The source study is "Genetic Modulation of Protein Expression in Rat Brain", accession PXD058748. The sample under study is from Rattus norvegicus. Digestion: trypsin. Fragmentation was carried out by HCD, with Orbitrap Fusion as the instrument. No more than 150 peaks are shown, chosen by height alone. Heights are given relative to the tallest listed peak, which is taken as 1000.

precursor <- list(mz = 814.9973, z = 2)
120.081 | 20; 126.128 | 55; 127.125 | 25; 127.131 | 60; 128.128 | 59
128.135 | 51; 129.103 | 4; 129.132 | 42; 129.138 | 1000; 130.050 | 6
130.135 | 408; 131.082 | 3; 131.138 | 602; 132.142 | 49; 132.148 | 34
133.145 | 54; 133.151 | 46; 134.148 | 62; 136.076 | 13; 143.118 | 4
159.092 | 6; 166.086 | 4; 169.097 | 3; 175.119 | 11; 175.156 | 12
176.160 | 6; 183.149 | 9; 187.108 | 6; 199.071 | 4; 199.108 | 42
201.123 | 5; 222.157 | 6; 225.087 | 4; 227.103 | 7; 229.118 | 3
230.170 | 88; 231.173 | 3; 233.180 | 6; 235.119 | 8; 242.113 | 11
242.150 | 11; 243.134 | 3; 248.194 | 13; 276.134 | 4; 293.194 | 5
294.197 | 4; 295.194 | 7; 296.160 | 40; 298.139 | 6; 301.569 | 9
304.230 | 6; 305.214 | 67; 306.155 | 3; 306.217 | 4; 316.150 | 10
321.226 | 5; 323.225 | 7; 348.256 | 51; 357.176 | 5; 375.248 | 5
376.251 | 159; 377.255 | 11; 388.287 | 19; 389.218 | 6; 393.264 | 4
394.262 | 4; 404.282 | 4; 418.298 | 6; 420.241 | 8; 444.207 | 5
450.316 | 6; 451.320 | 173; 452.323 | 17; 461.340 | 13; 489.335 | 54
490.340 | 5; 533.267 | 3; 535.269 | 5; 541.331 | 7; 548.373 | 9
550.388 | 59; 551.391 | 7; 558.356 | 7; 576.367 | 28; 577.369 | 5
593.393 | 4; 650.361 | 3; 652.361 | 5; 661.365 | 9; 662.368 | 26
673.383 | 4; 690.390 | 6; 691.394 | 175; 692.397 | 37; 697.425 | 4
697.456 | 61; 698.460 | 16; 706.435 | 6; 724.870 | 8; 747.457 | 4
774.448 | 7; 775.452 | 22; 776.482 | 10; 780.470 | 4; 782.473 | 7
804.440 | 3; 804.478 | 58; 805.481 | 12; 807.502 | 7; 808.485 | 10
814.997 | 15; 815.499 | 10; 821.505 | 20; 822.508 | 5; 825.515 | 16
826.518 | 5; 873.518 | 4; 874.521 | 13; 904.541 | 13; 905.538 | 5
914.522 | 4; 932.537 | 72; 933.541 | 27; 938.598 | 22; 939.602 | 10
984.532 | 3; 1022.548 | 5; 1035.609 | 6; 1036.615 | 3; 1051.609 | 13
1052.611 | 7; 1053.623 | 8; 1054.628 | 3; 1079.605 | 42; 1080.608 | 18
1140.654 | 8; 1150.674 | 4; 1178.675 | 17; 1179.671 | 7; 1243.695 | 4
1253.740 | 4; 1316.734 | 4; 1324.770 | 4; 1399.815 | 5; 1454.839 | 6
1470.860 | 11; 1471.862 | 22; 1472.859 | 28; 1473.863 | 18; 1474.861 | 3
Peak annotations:
* 451.320 = y(1) +K[TMTpro]
* 550.388 = y(2) +V
* 697.456 = y(3) +F
* 825.515 = y(4) +Q
* 938.598 = y(5) +L
* 1053.623 = y(6) +D
* 1140.654 = y(7) +S
* 1253.740 = y(8) +L
* 376.251 = b(1) +[TMTpro]-A
* 489.335 = b(2) +L
* 576.367 = b(3) +S
* 691.394 = b(4) +D
* 804.478 = b(5) +L
* 932.537 = b(6) +Q
* 1079.605 = b(7) +F
* 1178.675 = b(8) +V
* 807.502 = y(4)-H2O
* 808.485 = y(4)-NH3
* 1035.609 = y(6)-H2O
* 558.356 = b(3)-H2O
* 673.383 = b(4)-H2O
* 914.522 = b(6)-H2O
* 348.256 = a(1)
* 461.340 = a(2)
* 548.373 = a(3)
* 776.482 = a(5)
* 904.541 = a(6)
* 1051.609 = a(7)
* 1150.674 = a(8)
* 814.997 = precursor²⁺
* 201.123 = internal-LS
* 229.118 = internal-DL
* 242.150 = internal-LQ
* 276.134 = internal-QF
* 298.139 = internal-LSD-H2O
* 316.150 = internal-LSD
* 357.176 = internal-DLQ
* 389.218 = internal-LQF
* 444.207 = internal-SDLQ
* 120.081 = imm(F)
* 305.214 = whole tag
* 126.128 = reporter
* 127.125 = reporter
* 127.131 = reporter
* 128.128 = reporter
* 128.135 = reporter
* 129.132 = reporter
* 129.138 = reporter
* 130.135 = reporter
* 131.138 = reporter
* 132.142 = reporter
* 132.148 = reporter
* 133.145 = reporter
* 133.151 = reporter
* 134.148 = reporter
* 306.217 = whole tag iso1
* 377.255 = b(1) iso1
* 452.323 = y(1) iso1
* 490.340 = b(2) iso1
* 551.391 = y(2) iso1
* 577.369 = b(3) iso1
* 692.397 = b(4) iso1
* 698.460 = y(3) iso1
* 805.481 = b(5) iso1
* 815.499 = precursor²⁺ iso1
* 826.518 = y(4) iso1
* 905.538 = a(6) iso1
* 933.541 = b(6) iso1
* 939.602 = y(5) iso1
* 1036.615 = y(6)-H2O iso1
* 1052.611 = a(7) iso1
* 1054.628 = y(6) iso1
* 1080.608 = b(7) iso1
* 1179.671 = b(8) iso1
Putative peptide: [TMTpro]-ALSDLQFVK[TMTpro]
Est. probability: 0.99
Formula: C63[13C]14H127N13[15N]4O20
Calculated mass: 1627.9794 Da
Precursor error: +0.4 ppm
Cleavages seen: 8 of 8
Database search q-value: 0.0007
From protein: Metal transporter CNNM2 (Cnnm2, Q5U2P1)
Location: 798-806
Species: Rattus norvegicus